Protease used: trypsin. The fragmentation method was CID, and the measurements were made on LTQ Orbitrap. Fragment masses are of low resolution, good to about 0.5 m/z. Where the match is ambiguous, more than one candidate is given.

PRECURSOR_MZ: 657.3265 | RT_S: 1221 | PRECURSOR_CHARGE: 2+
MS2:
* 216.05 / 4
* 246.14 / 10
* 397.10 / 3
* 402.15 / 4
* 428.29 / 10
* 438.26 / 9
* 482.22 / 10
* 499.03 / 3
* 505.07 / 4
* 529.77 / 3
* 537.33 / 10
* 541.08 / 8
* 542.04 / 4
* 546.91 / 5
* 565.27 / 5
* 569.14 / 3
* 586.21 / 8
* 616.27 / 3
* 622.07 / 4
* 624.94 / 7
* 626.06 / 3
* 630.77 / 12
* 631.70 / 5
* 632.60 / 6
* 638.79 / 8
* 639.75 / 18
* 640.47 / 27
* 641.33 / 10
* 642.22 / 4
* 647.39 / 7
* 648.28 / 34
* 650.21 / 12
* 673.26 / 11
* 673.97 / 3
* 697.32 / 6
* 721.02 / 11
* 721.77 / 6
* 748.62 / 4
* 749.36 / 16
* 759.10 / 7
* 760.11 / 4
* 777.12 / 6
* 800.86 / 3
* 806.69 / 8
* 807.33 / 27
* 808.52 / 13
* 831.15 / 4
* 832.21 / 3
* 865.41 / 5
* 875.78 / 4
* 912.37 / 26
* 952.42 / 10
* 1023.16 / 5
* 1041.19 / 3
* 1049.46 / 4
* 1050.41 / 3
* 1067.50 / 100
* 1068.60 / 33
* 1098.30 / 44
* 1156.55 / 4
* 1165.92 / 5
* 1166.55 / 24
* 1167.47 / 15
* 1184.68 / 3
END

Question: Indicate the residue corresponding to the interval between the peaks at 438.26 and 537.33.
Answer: The difference is 99.07, which corresponds to valine (V), residue mass 99.07.

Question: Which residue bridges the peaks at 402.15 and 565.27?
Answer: Taking the difference yields 163.12, in agreement with tyrosine (Y), residue mass 163.06.

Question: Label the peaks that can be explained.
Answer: 438.26: y4; 537.33: y5 +V; 650.21: y6 +I; 749.36: y7 +V; 912.37: y8 +Y; 1098.30: y10 +GE; 402.15: b4; 565.27: b5 +Y; 777.12: b7 +VI; 648.28: prec-H2O 2+

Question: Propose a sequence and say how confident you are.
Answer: SQGEYVIVM(ox)GSK (0.99)

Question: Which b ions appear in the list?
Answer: b4, b5 and b7.

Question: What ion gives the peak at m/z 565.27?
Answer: The ion at m/z 565.27 is b5, corresponding to the first 5 residues (SQGEY), charge 1+.

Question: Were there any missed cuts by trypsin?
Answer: No.